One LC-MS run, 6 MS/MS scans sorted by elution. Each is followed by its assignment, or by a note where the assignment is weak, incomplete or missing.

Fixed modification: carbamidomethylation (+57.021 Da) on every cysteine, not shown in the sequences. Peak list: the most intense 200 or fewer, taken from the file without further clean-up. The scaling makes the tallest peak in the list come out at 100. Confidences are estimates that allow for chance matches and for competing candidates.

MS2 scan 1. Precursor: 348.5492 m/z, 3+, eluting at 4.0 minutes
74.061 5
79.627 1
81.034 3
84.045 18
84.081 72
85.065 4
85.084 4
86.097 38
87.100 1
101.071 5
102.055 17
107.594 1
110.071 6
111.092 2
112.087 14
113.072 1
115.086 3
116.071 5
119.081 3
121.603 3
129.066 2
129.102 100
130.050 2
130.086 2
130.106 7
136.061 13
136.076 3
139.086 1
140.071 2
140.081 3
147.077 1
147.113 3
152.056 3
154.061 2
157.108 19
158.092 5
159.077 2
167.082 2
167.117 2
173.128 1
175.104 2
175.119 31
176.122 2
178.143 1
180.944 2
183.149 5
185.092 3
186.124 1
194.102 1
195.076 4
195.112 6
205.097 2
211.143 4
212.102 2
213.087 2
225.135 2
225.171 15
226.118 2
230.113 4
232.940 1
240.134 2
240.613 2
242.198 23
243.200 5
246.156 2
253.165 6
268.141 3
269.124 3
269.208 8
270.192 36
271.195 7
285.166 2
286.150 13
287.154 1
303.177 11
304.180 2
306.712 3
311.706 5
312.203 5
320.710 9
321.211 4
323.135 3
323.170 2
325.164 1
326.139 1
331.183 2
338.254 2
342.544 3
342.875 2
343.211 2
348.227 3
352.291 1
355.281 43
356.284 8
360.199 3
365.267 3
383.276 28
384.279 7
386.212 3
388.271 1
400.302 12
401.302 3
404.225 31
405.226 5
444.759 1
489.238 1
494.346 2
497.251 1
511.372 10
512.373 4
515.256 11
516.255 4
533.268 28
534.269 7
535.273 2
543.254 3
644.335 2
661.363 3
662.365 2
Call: RIIKETQR (very strong)
Modifications: none | Bond coverage: 6 of 7 | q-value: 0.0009 | Species: Mus musculus | Stretches of unproven order: R1-I2
Ions assigned: 74.061: T immonium | 84.045: E-H2O immonium | 84.081: K-NH3 immonium | 85.084: K-NH3 immonium 13C | 86.097: L/I immonium | 87.100: L/I immonium 13C | 101.071: Q immonium | 102.055: E immonium | 112.087: R-NH3 immonium | 157.108: y1-H2O | 158.092: y1-NH3 | 175.119: y1 | 176.122: y1 13C | 194.102: y3-NH3(2+) | 212.102: int. TQ-H2O | 230.113: int. TQ | 242.198: a2 | 243.200: a2 13C | 253.165: b2-NH3 | 270.192: b2 | 271.195: b2 13C | 285.166: y2-H2O | 286.150: y2-NH3 | 287.154: y2-NH3 13C | 303.177: y2 | 304.180: y2 13C | 311.706: b5-H2O(2+) | 320.710: b5(2+) | 321.211: b5(2+) 13C | 331.183: y5(2+) | 342.544: precursor-H2O(3+) | 342.875: precursor-H2O(3+) 13C | 343.211: precursor-H2O(3+) 13C2 | 355.281: a3 | 356.284: a3 13C | 365.267: b3-H2O | 383.276: b3 | 384.279: b3 13C | 386.212: y3-H2O | 404.225: y3 | 405.226: y3 13C | 494.346: b4-NH3 | 511.372: b4 | 512.373: b4 13C | 515.256: y4-H2O | 516.255: y4-H2O 13C | 533.268: y4 | 534.269: y4 13C | 535.273: y4 13C2 | 644.335: y5-NH3 | 661.363: y5 | 662.365: y5 13C

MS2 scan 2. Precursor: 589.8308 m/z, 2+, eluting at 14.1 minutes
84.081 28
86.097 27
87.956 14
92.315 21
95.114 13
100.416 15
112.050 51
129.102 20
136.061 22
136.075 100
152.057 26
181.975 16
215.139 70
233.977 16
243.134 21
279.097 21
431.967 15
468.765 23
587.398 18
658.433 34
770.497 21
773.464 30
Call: ELYDAGVKRK (strong)
Modifications: none | Bond coverage: 4 of 9 | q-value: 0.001 | Species: Mus musculus | Stretches of unproven order: E1-L2, G6-K10
Ions assigned: 84.081: K-NH3 immonium | 86.097: L/I immonium | 129.102: y1-H2O | 136.075: Y immonium | 215.139: a2 | 243.134: b2 | 279.097: int. YD | 468.765: y8(2+) | 587.398: y5 | 658.433: y6 | 773.464: y7

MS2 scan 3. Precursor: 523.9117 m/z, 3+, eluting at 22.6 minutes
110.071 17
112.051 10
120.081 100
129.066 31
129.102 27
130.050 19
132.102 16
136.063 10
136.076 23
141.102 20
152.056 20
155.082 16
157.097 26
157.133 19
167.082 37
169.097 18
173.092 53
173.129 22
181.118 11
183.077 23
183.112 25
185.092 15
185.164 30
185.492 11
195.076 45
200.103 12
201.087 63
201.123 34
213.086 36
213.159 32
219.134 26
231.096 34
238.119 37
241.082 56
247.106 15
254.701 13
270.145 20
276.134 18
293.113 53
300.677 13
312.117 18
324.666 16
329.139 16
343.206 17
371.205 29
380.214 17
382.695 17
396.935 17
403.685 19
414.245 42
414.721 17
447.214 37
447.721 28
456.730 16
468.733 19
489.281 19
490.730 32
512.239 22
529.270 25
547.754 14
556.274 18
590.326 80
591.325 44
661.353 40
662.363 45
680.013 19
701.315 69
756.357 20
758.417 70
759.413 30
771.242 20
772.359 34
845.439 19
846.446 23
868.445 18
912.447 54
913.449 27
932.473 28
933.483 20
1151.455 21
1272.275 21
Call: EEAEAQGVRDHESL (strong)
Modifications: none | Bond coverage: 5 of 13 | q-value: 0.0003 | Species: Mus musculus | Stretches of unproven order: E1-E4, A5-Q6, G7-V8, R9-E12
Ions assigned: 110.071: H immonium | 132.102: y1 | 201.123: y2-H2O | 219.134: y2 | 231.096: a2 | 241.082: b2-H2O | 312.117: b3-H2O | 447.721: y8-H2O(2+) | 456.730: y8(2+) | 512.239: y9-NH3(2+) | 547.754: y10-NH3(2+) | 556.274: y10(2+) | 756.357: y6 | 912.447: y8 | 913.449: y8 13C
Likely also present: LSSPATLNSR [z=2] - 590.326: y5 | 758.417: y7 | 845.439: y8 | 932.473: y9

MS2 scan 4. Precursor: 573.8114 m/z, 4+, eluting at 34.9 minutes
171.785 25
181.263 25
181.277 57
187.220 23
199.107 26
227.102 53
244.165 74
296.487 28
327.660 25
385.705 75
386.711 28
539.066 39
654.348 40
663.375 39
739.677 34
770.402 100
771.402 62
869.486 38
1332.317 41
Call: RVETPASKIPEGSAVPATDAAPK (weak)
Ions assigned: 199.107: int. TP | 227.102: int. PE | 244.165: y2 | 385.705: y8(2+) | 770.402: y8 | 771.402: y8 13C | 869.486: b8

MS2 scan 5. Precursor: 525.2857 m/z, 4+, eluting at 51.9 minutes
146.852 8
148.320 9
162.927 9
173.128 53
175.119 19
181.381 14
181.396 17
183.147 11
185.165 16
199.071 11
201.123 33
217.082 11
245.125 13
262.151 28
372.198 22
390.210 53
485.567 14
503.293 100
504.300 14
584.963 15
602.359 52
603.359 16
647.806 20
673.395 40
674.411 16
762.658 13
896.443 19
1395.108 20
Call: SLETEHKAVTSEIAVLQSR (strong)
Modifications: none | Bond coverage: 8 of 18 | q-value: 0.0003 | Species: Mus musculus | Stretches of unproven order: S1-L2, E3-A8, V9-I13
Ions assigned: 173.128: a2 | 175.119: y1 | 199.071: int. SE-H2O | 201.123: b2 | 217.082: int. SE | 245.125: y2-NH3 | 262.151: y2 | 372.198: y3-H2O | 390.210: y3 | 503.293: y4 | 504.300: y4 13C | 602.359: y5 | 603.359: y5 13C | 647.806: b12-H2O(2+) | 673.395: y6 | 896.443: b8

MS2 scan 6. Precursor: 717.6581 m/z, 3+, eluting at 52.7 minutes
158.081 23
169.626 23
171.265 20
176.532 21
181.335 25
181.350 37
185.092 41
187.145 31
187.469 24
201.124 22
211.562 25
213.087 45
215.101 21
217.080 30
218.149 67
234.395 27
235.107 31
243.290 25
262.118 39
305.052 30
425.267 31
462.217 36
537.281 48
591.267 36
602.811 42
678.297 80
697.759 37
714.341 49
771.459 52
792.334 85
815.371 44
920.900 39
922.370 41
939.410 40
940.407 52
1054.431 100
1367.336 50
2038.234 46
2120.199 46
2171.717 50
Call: ETGSSKGFGFVDFNSEEDAK (strong)
Modifications: none | Bond coverage: 7 of 19 | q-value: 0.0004 | Species: Mus musculus | Stretches of unproven order: E1-V11, E17-D18, A19-K20
Ions assigned: 201.124: y2-NH3 | 213.087: b2-H2O | 218.149: y2 | 262.118: int. GFG | 462.217: y4 | 591.267: y5 | 678.297: y6 | 792.334: y7 | 922.370: y8-NH3 | 939.410: y8 | 1054.431: y9

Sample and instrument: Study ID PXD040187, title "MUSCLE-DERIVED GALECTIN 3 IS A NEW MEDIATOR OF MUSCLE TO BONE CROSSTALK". Sample: Mus musculus. The study asks whether galectin-3 released by differentiating or mechanically strained muscle cells acts as a myokine that impairs osteoblast differentiation. Proteomics covered secretomes of differentiating C2C12 myoblasts and lysates of MC-3T3 osteoblast progenitors differentiated for 0 or 3 days with or without recombinant galectin-3. Cell proteins acetone-precipitated, dissolved in urea, trypsin-digested, reduced with DTT, alkylated with IAA, C18 cleanup; C18 Hypersil Gold 90 min gradient; Q Exactive DDA top7, CID with ion-trap fragment spectra; spectral counting. Protease: trypsin. Measured on Q Exactive.